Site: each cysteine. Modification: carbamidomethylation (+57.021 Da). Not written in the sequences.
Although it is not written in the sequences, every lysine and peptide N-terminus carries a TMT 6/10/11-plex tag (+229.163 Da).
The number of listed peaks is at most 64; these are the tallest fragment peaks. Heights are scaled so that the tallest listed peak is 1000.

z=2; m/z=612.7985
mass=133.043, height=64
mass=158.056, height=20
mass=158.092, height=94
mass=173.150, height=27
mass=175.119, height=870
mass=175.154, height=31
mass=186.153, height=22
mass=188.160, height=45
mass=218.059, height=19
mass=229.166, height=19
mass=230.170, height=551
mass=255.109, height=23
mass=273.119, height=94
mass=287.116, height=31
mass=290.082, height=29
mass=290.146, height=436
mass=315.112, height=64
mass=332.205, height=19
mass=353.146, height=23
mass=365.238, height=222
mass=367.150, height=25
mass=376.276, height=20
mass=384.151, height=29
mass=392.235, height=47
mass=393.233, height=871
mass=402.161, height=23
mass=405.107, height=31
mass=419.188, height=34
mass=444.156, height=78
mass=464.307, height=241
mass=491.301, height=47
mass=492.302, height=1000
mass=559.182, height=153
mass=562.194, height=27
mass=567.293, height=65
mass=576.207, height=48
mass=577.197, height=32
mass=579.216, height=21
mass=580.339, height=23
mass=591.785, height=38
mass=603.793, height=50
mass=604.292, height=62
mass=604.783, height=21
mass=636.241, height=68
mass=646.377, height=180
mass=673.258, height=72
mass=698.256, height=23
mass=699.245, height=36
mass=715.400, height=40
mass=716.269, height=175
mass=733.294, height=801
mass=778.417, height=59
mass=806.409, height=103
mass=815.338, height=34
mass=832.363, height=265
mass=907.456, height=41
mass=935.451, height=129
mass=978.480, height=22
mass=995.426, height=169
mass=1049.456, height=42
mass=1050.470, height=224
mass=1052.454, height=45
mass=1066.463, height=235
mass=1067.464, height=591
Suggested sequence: YVPGCEDR (firm, 99%)
PTMs: only the fixed ones; Explained intensity: 79%; Bond coverage: 7 of 7
Fragment assignments:
492.302 b2
393.233 b1
175.119 y1
733.294 y6
230.170 cleaved tag
290.146 y2
832.363 y7
464.307 a2
1050.470 b7
365.238 a1
646.377 b4
716.269 y6-NH3
559.182 int. PGCED
935.451 b6
806.409 b5
158.092 y1-NH3
273.119 y2-NH3
444.156 int. PGCE
636.241 y5
315.112 int. PGC
133.043 immonium C(cam)
604.292 precursor-H2O 2+ M+1
778.417 a5
603.793 precursor-H2O 2+
907.456 a6
815.338 y7-NH3
419.188 y3
405.107 int. CED
290.082 int. CE
562.194 y4-NH3
367.150 y6 2+
402.161 y3-NH3
579.216 y4
218.059 int. GC

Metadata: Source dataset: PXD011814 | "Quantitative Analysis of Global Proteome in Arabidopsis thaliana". organism=Arabidopsis thaliana. Experimental condition: material: seedling. Proteins were cut into peptides with trypsin. MS2 spectra: HCD, acquired on Q Exactive.